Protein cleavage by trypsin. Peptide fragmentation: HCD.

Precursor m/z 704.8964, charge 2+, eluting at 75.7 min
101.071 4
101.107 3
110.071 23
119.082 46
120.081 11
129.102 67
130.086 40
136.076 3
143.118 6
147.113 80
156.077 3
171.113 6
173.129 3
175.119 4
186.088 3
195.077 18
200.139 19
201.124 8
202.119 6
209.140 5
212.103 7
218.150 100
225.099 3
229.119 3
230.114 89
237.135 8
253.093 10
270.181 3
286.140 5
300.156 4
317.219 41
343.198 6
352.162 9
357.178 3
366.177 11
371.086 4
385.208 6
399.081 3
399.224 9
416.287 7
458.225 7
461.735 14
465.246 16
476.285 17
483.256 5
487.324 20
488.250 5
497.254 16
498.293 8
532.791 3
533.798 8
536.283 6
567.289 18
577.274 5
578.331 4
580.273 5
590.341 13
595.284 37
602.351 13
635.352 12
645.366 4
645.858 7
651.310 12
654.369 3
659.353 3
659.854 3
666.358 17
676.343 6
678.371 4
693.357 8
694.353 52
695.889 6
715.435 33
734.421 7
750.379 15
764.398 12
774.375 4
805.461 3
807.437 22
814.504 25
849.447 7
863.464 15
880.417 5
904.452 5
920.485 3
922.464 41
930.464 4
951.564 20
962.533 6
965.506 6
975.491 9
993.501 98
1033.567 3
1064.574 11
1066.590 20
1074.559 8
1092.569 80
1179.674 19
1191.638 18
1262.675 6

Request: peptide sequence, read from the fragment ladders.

A precursor at m/z 704.8964 with charge 2+ means a neutral mass of 1407.778 Da.

y ladder (C-terminus first), start = water + proton (19.018):
y1 147.113: +128.095 = K
y2 218.150: +71.037 = A
y3 317.219: +99.069 = V
y4 416.287: +99.068 = V
y5 487.324: +71.037 = A
y6 602.351: +115.027 = D
y7 715.435: +113.084 = L/I
y8 814.504: +99.069 = V
y9 951.564: +137.060 = H
y10 1066.590: +115.026 = D
y11 1179.674: +113.084 = L/I
Subtract the last y ion from the whole peptide (MH+): 229.11 = a gap that fits Q + T (order open)

b ions: N-terminus first, starting mass one proton (1.007):
b2 230.114: +229.107 = a gap that fits Q + T (order open)
b3 343.198: +113.084 = L/I
b4 458.225: +115.027 = D
b5 595.284: +137.059 = H
b6 694.353: +99.069 = V
b7 807.437: +113.084 = L/I
b8 922.464: +115.027 = D
b9 993.501: +71.037 = A
b10 1092.569: +99.068 = V
b11 1191.638: +99.069 = V
b12 1262.675: +71.037 = A
From the last b ion to the whole peptide (MH+ - H2O): 128.10 = K

These steps get as far as <gap 229.107>LDHVLDAVVAK, leaving the gaps open. Read L as L or I.

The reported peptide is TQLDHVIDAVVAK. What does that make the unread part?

- TQ: calculated 229.106, observed 229.107
The peptide's calculated mass is 1407.772 Da.

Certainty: high, 99%
Explained peaks:
147.113  y1 +K
218.150  y2 +A
317.219  y3 +V
416.287  y4 +V
487.324  y5 +A
602.351  y6 +D
715.435  y7 +I
814.504  y8 +V
951.564  y9 +H
476.285  y9++
1066.590  y10 +D
533.798  y10++
1179.674  y11 +L
590.341  y11++
654.369  y12++ +Q
230.114  b2 +TQ
343.198  b3 +L
458.225  b4 +D
595.284  b5 +H
694.353  b6 +V
807.437  b7 +I
922.464  b8 +D
461.735  b8++
993.501  b9 +A
497.254  b9++
1092.569  b10 +V
1191.638  b11 +V
1262.675  b12 +A
129.102  y1-H2O
130.086  y1-NH3
200.139  y2-H2O
201.124  y2-NH3
645.366  y12-H2O++
645.858  y12-NH3++
212.103  b2-H2O
577.274  b5-H2O
676.343  b6-H2O
904.452  b8-H2O
975.491  b9-H2O
488.250  b9-H2O++
1074.559  b10-H2O
202.119  a2
567.289  a5
666.358  a6
965.506  a9
1064.574  a10
695.889  p-H2O++
143.118  internal-AV-CO
171.113  internal-AV
209.140  internal-HV-CO
225.099  internal-DH-CO
229.119  internal-LD
237.135  internal-HV
253.093  internal-DH
270.181  internal-AVV
286.140  internal-DAV
300.156  internal-IDA
352.162  internal-DHV
357.178  internal-QLD
366.177  internal-LDH
385.208  internal-DAVV
399.224  internal-VIDA
465.246  internal-LDHV
101.071  imm Q
101.107  imm K
110.071  imm H